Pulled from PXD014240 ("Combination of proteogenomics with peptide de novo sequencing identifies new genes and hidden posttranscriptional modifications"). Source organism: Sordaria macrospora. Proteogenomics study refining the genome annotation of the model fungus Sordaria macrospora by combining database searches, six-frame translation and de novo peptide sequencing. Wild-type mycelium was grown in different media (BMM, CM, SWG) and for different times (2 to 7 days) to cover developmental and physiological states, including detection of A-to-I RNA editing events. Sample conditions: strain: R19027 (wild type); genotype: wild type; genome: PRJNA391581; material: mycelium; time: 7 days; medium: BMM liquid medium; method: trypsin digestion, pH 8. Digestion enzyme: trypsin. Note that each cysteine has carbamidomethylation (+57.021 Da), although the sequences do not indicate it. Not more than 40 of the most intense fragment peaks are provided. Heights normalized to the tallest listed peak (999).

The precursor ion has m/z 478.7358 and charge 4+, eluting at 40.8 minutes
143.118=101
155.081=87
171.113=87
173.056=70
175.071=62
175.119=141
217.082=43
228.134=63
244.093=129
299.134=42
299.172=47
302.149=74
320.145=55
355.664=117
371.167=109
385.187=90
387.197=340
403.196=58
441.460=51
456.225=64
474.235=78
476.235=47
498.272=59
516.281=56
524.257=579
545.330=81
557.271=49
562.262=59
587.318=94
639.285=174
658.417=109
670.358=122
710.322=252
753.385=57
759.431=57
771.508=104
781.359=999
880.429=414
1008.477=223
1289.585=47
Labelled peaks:
- 175.119: y1 +R
- 387.197: y3 +PD
- 524.257: y4 +H
- 639.285: y5 +D
- 320.145: y5 2+
- 710.322: y6 +A
- 355.664: y6 2+
- 781.359: y7 +A
- 880.429: y8 +V
- 476.235: y9 2+ +A
- 1008.477: y10 +G
- 562.262: y11 2+ +D
- 516.281: b5
- 587.318: b6 +A
- 498.272: b5-H2O
- 670.358: b7-H2O
- 474.235: parent-H2O 4+
- 143.118: int AV-CO
- 155.081: int PG
- 171.113: int AV
- 173.056: int DG
- 217.082: int TD
- 228.134: int GAV
- 244.093: int DGA
- 299.172: int GAVA
- 302.149: int PGF
- 403.196: int PGFT
Putative peptide: LPGFTATTDGAVAADHPDR
Assignment confidence: near certain
Competing matches: none close
Chemical formula: C82H126N24O29
Calculated mass: 1910.9123 Da
Precursor error: +1.0 ppm
Matched intensity: 83%
Protein's organism: Sordaria macrospora